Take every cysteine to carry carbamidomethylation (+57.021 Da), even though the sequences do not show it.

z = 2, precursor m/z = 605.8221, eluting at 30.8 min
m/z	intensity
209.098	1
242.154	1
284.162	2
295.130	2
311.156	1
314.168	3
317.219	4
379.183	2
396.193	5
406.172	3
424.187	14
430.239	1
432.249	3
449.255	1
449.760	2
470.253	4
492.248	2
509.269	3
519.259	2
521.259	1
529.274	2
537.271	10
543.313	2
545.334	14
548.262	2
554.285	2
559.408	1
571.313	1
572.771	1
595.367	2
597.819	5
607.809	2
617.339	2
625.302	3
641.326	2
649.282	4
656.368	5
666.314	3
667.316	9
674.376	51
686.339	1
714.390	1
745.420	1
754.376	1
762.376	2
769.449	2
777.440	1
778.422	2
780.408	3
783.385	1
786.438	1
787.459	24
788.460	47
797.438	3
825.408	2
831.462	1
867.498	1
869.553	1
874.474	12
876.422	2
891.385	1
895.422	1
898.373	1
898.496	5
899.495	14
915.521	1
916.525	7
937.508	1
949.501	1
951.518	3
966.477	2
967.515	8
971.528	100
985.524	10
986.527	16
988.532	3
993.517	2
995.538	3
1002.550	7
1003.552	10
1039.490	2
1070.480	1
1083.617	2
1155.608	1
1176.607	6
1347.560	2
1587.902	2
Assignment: (-17.03)-QPSQLELDVAK
Posterior probability: 99%
Modified residues: cyclisation to pyroglutamate on the N-terminus
Chemical formula: C53H87N13O19
Monoisotopic mass: 1209.6241 Da
Precursor error: +4.6 ppm
Matched intensity: 34%
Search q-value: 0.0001
Precursor neutral mass: 1209.630 Da
What each peak is: 674.376 is y6+, 787.459 is y7+, 424.187 is b4+, 545.334 is y5+, 537.271 is b5+, 985.524 is y9-NH3+, 1002.550 is y9+, 656.368 is y6-H2O+, 396.193 is a4+, 898.496 is y8-NH3+, 649.282 is b6-NH3+, 317.219 is y3+, 432.249 is y4+, 406.172 is b4-H2O+, 666.314 is b6+, 769.449 is y7-H2O+, 762.376 is b7-NH3+, 519.259 is b5-H2O+, 876.422 is b8-H2O+, 915.521 is y8+, 449.255 is y8-H2O++

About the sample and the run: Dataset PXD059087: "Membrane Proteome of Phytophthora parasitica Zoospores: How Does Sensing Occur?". The material is from Phytophthora nicotianae. Protein cleavage by trypsin. Which instrument? timsTOF Pro.